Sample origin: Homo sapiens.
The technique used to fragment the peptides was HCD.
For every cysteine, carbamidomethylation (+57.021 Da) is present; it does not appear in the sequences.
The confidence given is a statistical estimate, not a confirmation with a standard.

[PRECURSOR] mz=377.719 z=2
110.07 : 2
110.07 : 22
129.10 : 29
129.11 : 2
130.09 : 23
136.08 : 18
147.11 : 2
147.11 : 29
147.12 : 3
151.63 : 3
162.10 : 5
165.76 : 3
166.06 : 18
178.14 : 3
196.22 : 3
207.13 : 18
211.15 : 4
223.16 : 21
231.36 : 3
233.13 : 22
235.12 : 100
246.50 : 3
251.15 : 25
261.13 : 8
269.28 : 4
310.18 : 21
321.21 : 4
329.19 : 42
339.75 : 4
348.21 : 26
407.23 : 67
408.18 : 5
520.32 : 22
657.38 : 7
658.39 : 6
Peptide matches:
  PHIPYK (high)
Modifications: none | Share of listed intensity explained: 87% | Bond coverage: 5 of 5 | Neutral mass: 753.423 Da
Ions assigned:
110.07 : 2 <?>
110.07 : 22 <immonium H>
129.10 : 29 <y1-H2O>
129.11 : 2 <?>
130.09 : 23 <y1-NH3>
136.08 : 18 <immonium Y>
147.11 : 2 <?>
147.11 : 29 <y1>
147.12 : 3 <?>
151.63 : 3 <?>
162.10 : 5 <?>
165.76 : 3 <?>
166.06 : 18 <?>
178.14 : 3 <?>
196.22 : 3 <?>
207.13 : 18 <a2>
211.15 : 4 <int IP>
223.16 : 21 <int HI-CO>
231.36 : 3 <?>
233.13 : 22 <int PY-CO>
235.12 : 100 <b2>
246.50 : 3 <?>
251.15 : 25 <int HI>
261.13 : 8 <int PY>
269.28 : 4 <?>
310.18 : 21 <y2>
321.21 : 4 <?>
329.19 : 42 <y5++>
339.75 : 4 <?>
348.21 : 26 <b3>
407.23 : 67 <y3>
408.18 : 5 <?>
520.32 : 22 <y4>
657.38 : 7 <y5>
658.39 : 6 <?>